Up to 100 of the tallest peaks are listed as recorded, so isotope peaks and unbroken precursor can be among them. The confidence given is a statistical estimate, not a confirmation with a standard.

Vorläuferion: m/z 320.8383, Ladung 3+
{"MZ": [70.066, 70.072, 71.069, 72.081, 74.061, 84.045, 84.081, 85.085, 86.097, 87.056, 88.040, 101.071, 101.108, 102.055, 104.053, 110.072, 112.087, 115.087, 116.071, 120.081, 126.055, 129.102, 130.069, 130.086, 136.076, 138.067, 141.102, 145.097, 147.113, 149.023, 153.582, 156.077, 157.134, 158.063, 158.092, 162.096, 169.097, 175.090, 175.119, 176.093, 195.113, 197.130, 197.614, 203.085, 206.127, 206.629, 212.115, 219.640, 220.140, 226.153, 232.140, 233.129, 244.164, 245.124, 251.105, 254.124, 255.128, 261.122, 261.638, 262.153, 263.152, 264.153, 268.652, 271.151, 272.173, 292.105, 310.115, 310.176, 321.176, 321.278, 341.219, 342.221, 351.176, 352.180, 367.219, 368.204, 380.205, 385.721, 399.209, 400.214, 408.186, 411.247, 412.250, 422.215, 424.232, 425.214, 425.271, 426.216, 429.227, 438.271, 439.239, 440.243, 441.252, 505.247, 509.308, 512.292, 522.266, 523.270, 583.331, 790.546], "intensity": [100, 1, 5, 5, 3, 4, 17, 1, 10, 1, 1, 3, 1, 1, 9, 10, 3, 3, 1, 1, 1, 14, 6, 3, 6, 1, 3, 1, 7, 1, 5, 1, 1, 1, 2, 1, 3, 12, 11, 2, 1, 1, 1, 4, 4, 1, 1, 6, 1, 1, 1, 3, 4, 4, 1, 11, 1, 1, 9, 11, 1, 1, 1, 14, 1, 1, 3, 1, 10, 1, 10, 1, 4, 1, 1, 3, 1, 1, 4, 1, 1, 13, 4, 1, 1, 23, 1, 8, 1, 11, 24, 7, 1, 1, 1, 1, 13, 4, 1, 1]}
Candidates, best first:
1. NRPAPYSR	confident, 99%
Mods: none
Calculated monoisotopic mass: 959.4937 Da
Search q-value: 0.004
Precursor neutral mass: 959.493 Da
Marked peaks: 175.119 (y1), 262.153 (y2), 425.214 (y3), 522.266 (y4), 261.638 (y4++), 271.151 (b2), 368.204 (b3), 439.239 (b4), 268.652 (b5++), 158.092 (y1-NH3), 245.124 (y2-NH3), 408.186 (y3-NH3), 505.247 (y4-NH3), 254.124 (b2-NH3), 351.176 (b3-NH3), 422.215 (b4-NH3), 87.056 (a1), 411.247 (a4), 141.102 (internal-PA-CO), 169.097 (internal-PA), 233.129 (internal-PY-CO), 251.105 (internal-YS), 261.122 (internal-PY), 70.066 (immonium P), 112.087 (immonium R-NH3), 136.076 (immonium Y), 71.069 (immonium P iso1), 255.128 (b2-NH3 iso1), 352.180 (b3-NH3 iso1), 412.250 (a4 iso1), 426.216 (y3 iso1), 440.243 (b4 iso1), 523.270 (y4 iso1)

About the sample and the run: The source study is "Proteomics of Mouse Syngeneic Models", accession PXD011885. Sample from Mus musculus. Ten commonly used mouse syngeneic tumor models were characterised by proteomics, alongside genomics and transcriptomics, to compare them with human tumors for immuno-oncology model selection. Cells grown in vitro and tumors grown in immunocompetent strain-matched mice were split into membrane-enriched and soluble fractions. These runs are membrane fractions, one per model. Conditions of this sample: strain: 4T1; tumor type: breast cancer; extract: membrane-enriched fraction. Enzyme: trypsin. Precursors were fragmented using HCD; instrument: Q Exactive.